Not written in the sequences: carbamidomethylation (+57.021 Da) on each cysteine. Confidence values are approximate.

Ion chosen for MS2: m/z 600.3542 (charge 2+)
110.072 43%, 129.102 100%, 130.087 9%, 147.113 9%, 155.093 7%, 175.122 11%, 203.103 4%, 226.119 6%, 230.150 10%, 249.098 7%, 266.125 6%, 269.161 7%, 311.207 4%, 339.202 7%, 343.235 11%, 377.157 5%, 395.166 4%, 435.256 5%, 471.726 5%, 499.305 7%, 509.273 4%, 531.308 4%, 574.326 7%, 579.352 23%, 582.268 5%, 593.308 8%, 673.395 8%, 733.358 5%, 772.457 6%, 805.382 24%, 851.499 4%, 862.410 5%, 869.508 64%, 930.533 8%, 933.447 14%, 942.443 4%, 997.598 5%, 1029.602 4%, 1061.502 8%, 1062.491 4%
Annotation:
* 147.113 = y1
* 343.235 = y3
* 531.308 = y5
* 772.457 = y8
* 869.508 = y9
* 435.256 = y9^2
* 997.598 = y10
* 499.305 = y10^2
* 203.103 = b2
* 129.102 = y1-H2O
* 130.087 = y1-NH3
* 851.499 = y9-H2O
* 226.119 = PGA internal
* 339.202 = PGAI internal
ID: TTKPGAISTPVK
Confidence: 0.99
Modified residues: none | Molecular formula: C53H94N14O17 | Precursor mass error: +1.4 ppm | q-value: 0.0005 | Neutral mass: 1198.694 Da | Order not fixed by the main ion series: G5-I7, S8-T9, P10-V11

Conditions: The biological material was derived from Sus scrofa domesticus. The peptides come from proteins digested with trypsin. Peptides were fragmented with HCD and the spectra were recorded on Q Exactive HF.